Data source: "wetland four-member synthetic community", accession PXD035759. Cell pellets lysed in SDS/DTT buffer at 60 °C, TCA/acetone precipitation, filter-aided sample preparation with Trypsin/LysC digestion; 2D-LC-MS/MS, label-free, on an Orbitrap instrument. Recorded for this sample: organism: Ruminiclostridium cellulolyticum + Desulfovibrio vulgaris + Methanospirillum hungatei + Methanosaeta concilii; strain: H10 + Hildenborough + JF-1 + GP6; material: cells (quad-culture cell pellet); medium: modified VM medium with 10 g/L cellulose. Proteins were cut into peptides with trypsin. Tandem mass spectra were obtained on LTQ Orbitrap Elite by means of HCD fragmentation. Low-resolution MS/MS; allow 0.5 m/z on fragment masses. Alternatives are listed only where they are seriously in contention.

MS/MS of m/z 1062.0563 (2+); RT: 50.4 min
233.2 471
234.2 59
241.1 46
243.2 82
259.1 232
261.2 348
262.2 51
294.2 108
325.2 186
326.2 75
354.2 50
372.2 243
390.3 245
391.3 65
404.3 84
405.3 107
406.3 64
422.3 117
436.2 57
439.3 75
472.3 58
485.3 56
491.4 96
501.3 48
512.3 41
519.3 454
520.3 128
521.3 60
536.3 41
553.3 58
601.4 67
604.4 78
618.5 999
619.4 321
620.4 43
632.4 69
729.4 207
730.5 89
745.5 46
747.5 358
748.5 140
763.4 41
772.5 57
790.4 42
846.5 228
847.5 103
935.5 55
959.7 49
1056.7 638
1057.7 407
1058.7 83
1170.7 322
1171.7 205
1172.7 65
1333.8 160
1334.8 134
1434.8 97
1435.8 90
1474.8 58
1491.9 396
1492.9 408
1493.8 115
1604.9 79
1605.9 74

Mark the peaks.
a2 at 233.2, b2-H2O at 243.2, b2 at 261.2, y2 at 294.2, b3-H2O at 372.2, b3 at 390.3, b3 13C at 391.3, y3-H2O at 404.3, y3-NH3 at 405.3, y3 at 422.3, a4 at 491.4, b4-H2O at 501.3, b4 at 519.3, b4 13C at 520.3, y4 at 521.3, y5-NH3 at 601.4, a5 at 604.4, y5 at 618.5, y5 13C at 619.4, b5 at 632.4, y6-H2O at 729.4, y6 at 747.5, y6 13C at 748.5, b7-H2O at 772.5, b7 at 790.4, y7 at 846.5, y7 13C at 847.5, b8-H2O at 935.5, y8 at 959.7, y9 at 1056.7, y9 13C at 1057.7, y10 at 1170.7, y10 13C at 1171.7, y11 at 1333.8, y11 13C at 1334.8, y12 at 1434.8, y12 13C at 1435.8, y13-NH3 at 1474.8, y13 at 1491.9, y13 13C at 1492.9, y14 at 1604.9, y14 13C at 1605.9

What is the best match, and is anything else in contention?
FIEEIGTYNPIVEPVQFK
Certainty: high, 99%

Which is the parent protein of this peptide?
Small ribosomal subunit protein bS16 (rpsP, B8I7T2, Ruminiclostridium cellulolyticum), residues 33 to 50.

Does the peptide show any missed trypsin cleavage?
Missed cleavages: none.

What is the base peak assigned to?
m/z 618.5: y5, the last 5 residues (PVQFK), charge 1+.